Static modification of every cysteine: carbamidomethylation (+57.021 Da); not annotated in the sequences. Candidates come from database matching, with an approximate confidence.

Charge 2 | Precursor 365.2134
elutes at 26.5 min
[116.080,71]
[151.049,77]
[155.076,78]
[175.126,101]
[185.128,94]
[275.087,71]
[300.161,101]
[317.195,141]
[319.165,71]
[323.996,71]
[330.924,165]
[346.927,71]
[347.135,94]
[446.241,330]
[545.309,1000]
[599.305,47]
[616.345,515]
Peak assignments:
y3+: 317.195
y4+: 446.241
y5+: 545.309
y6+: 616.345
b2+: 185.128
y6-NH3++: 300.161
Ranking:
- IAVEAAR [low, 50%]
- LAVEAAR [low, 50%]
These differ only by I and L, which have the same mass.
Neutral mass: 728.412 Da

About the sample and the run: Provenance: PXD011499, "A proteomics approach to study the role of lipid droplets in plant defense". Species: Arabidopsis thaliana. The sample: material: leaf lipid droplets. The proteins had been digested by trypsin. The spectra were recorded on TripleTOF 5600.